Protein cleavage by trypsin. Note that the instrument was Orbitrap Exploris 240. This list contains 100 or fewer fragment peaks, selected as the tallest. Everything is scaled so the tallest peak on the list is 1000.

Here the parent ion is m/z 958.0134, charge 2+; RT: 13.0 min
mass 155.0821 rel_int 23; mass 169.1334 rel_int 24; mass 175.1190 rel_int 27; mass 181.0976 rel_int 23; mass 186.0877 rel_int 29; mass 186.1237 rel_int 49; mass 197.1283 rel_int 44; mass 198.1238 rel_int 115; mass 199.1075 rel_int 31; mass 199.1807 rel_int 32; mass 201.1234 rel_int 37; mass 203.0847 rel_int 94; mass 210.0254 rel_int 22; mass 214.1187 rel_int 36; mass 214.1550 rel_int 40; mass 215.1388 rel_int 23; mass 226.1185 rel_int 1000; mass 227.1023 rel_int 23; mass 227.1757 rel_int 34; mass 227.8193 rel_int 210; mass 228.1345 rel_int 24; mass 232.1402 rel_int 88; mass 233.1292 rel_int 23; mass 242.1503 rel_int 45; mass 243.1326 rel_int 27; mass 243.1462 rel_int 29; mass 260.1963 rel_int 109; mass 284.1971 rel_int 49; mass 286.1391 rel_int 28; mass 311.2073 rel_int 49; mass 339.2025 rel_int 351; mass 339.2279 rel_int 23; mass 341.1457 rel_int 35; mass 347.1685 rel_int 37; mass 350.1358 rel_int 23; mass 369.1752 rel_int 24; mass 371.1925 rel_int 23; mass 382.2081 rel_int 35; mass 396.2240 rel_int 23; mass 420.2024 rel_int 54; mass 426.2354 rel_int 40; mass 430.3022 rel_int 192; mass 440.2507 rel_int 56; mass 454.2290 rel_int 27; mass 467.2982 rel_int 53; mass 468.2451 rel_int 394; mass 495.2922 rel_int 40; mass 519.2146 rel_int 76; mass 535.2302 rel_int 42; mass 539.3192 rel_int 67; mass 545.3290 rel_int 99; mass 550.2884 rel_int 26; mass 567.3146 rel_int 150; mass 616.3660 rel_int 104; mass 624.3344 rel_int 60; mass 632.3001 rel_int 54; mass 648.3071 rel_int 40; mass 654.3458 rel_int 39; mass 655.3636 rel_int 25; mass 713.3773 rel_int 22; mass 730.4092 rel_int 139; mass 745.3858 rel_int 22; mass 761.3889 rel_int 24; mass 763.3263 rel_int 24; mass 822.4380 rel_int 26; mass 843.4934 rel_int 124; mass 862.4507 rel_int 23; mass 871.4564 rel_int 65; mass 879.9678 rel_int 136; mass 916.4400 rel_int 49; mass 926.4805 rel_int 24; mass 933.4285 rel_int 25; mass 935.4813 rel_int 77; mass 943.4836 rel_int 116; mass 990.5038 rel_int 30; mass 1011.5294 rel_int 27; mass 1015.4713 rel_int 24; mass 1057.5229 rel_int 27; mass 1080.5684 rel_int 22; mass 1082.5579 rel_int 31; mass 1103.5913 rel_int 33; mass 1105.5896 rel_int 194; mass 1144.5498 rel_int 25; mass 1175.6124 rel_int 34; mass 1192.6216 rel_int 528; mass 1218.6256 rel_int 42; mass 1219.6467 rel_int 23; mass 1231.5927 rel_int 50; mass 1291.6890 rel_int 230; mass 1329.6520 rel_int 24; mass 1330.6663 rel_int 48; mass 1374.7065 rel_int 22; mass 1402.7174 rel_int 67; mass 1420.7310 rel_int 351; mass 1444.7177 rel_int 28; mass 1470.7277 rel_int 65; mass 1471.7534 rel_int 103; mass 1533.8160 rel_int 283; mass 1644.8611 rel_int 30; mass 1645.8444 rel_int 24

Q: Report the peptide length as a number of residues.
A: 18 residues long.

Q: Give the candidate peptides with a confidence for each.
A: GVPQIEVSFDINADGILK - 0.99

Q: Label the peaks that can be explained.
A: 1192.62 [y11], 468.25 [int. PQIE], 339.20 [int. PQI], 1420.73 [y13], 1533.82 [y14], 1291.69 [y12], 1105.59 [y10], 430.30 [y4], 567.31 [int. PQIEV], 730.41 [y7], 879.97 [y16++], 843.49 [y8], 260.20 [y2], 616.37 [y6], 545.33 [y5], 1402.72 [y13-H2O], 871.46 [y16-NH3++], 624.33 [b6], 467.30 [a5], 284.20 [int. GIL], 495.29 [b5], 654.35 [int. PQIEVS], 382.21 [b4], 1644.86 [y15-NH3], 286.14 [int. DGI], 822.44 [y15-H2O++], 350.14 [int. SFD], 371.19 [int. QIE], 713.38 [y7-NH3]

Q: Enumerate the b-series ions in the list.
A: b4, b5 and b6.

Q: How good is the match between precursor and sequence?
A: The error is +1.3 ppm relative to the theoretical m/z of 958.0122.

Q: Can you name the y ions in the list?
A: y2, y4, y5, y6, y7, y8, y10, y11, y12, y13, y14 and y16.

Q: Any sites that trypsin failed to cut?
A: No missed sites.